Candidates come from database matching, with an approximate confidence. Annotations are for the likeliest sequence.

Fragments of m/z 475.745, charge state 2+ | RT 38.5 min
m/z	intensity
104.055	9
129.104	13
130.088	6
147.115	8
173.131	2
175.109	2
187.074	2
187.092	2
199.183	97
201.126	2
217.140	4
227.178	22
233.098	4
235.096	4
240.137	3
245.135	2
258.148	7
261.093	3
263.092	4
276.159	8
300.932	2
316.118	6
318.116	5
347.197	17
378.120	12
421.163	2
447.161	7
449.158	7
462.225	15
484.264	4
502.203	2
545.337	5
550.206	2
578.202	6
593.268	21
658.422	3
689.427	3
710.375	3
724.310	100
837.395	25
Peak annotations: Imm-M at 104.055, y1-H2O at 129.104, y1-NH3 at 130.088, y1 at 147.115, int DA at 187.074, a2 at 199.183, int IM-CO at 217.140, b2 at 227.178, int MM-CO at 235.096, int IM at 245.135, y2-H2O at 258.148, int MM at 263.092, y2 at 276.159, int DAE at 316.118, int MDA at 318.116, y3 at 347.197, int MMD at 378.120, int MDAE at 447.161, int MMDA at 449.158, y4 at 462.225, y5 at 593.268, y6 at 724.310, y7 at 837.395
Top candidate: IIMMDAEK
Assignment confidence: 0.99
Mods: none; Calculated monoisotopic mass: 949.4613 Da; Explained intensity: 89%; Backbone bonds with an ion: 7 of 7; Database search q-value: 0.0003; Neutral mass: 949.475 Da; Stretches of unproven order: none

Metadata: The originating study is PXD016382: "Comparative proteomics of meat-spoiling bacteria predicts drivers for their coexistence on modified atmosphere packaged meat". Sample conditions: material: bacterial cells; medium: meat simulation medium; time: exponential growth phase. Digestion enzyme: trypsin. Fragmentation was carried out by HCD, with Q Exactive HF-X as the instrument.